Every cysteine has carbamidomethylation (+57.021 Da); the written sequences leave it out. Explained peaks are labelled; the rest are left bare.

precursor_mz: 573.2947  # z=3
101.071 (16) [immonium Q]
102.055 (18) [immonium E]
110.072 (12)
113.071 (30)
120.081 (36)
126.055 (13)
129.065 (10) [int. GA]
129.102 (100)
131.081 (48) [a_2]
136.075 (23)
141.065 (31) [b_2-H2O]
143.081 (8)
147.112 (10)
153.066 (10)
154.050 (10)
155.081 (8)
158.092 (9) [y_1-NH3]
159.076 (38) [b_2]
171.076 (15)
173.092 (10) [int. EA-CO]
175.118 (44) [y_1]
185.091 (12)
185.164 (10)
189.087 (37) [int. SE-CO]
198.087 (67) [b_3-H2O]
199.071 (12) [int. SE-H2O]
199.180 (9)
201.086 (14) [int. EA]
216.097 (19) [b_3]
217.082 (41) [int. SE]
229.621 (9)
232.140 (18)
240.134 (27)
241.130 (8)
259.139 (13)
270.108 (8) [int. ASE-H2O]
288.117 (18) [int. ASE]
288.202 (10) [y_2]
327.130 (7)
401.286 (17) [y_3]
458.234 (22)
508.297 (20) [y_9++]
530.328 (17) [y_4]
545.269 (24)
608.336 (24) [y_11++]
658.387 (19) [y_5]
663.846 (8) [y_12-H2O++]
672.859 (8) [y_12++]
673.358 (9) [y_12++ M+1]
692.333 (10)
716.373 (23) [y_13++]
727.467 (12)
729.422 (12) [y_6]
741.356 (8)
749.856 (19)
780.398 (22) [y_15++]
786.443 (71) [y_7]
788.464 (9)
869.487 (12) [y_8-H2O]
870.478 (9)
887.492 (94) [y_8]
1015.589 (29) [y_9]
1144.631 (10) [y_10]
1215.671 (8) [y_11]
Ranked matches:
- GTGASEAEKTGAQELLR (almost certain, 99%)
Formula: C70H120N22O28 | Monoisotopic mass: 1716.8642 Da | Error: -1.1 ppm | Bonds covered: 15 of 16 | Source protein: Gelsolin (GSN, P06396) | Order not shown by the fragments: G1-T2

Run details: Organism(s): Homo sapiens. Sample conditions: material: peripheral blood mononuclear cells; treatment: inflammatory stimulation plus dexamethasone; extract: cytoplasmic proteins. Fragmentation was done with HCD.